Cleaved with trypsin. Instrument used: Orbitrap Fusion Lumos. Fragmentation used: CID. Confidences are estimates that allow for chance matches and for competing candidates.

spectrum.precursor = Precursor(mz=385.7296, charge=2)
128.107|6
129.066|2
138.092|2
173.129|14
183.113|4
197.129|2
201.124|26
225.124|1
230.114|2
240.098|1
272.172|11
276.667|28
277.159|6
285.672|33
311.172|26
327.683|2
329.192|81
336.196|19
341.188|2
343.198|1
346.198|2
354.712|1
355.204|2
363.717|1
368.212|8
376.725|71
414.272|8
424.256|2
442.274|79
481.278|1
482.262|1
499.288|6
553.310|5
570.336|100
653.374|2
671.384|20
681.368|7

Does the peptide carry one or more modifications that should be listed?
Modifications to report: none.

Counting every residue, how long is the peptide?
7 residues.

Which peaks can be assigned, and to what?
y2 +PR: 272.172
y3 +G: 329.192
y5 +QI: 570.336
y5(2+): 285.672
y6 +T: 671.384
y6(2+): 336.196
b2 +VT: 201.124
b5 +QIG: 499.288
y5-NH3: 553.310
y5-NH3(2+): 277.159
y6-H2O: 653.374
y6-NH3(2+): 327.683
b2-H2O: 183.113
b3-H2O: 311.172
b4-H2O: 424.256
b5-H2O: 481.278
b5-NH3: 482.262
a2: 173.129
precursor-H2O(2+): 376.725
internal TQ: 230.114
internal TQI: 343.198

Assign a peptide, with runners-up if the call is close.
VTQIGPR 0.90

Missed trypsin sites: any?
It has none.

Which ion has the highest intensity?
The peak at m/z 570.336 is the ion y5, which here means the last 5 residues (QIGPR), charge 1+.

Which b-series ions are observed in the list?
b2 and b5.